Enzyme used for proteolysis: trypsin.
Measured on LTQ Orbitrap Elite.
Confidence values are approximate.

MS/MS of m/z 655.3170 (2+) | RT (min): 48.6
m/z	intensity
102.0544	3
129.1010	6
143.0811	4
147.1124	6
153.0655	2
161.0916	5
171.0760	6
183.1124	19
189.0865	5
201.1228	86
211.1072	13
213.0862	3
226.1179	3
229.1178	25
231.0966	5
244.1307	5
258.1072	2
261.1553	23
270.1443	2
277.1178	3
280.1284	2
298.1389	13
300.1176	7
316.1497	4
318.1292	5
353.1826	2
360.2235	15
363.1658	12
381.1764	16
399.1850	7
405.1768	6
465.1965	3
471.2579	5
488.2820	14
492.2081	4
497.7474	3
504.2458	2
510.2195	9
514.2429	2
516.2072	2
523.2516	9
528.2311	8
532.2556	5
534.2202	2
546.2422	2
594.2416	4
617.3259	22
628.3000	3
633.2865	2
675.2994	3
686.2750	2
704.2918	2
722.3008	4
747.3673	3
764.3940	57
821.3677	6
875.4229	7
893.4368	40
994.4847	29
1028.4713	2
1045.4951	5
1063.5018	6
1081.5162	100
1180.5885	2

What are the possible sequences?
EVSTEFEQVNK [0.99]

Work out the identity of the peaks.
102.0544 [a1] | 129.1010 [y1-H2O] | 147.1124 [y1] | 161.0916 [ST-CO internal] | 171.0760 [ST-H2O internal] | 189.0865 [ST internal] | 201.1228 [a2] | 211.1072 [b2-H2O] | 213.0862 [TE-H2O internal] | 229.1178 [b2] | 231.0966 [TE internal] | 244.1307 [y2-NH3] | 258.1072 [EQ internal] | 261.1553 [y2] | 277.1178 [EF internal] | 298.1389 [b3-H2O] | 300.1176 [STE-H2O internal] | 316.1497 [b3] | 318.1292 [STE internal] | 360.2235 [y3] | 399.1850 [b4-H2O] | 405.1768 [FEQ internal] | 465.1965 [STEF internal] | 471.2579 [y4-NH3] | 488.2820 [y4] | 497.7474 [y8²⁺] | 504.2458 [FEQV internal] | 528.2311 [b5-H2O] | 532.2556 [y9-H2O²⁺] | 534.2202 [EFEQ internal] | 546.2422 [b5] | 617.3259 [y5] | 675.2994 [b6-H2O] | 747.3673 [y6-NH3] | 764.3940 [y6] | 875.4229 [y7-H2O] | 893.4368 [y7] | 994.4847 [y8] | 1063.5018 [y9-H2O] | 1081.5162 [y9] | 1180.5885 [y10]

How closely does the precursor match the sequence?
Error -0.2 ppm vs. calculated m/z 655.3172.

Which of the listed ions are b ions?
b2, b3 and b5.

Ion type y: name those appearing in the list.
y1, y2, y3, y4, y5, y6, y7, y8, y9 and y10.

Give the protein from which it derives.
Histidine kinase/HSP90-like ATPase domain-containing protein (POCTA_138.1.T0600092, A0A8S1VQE0, Paramecium octaurelia), residues 258 to 268; number of other genes with the same peptide: 6.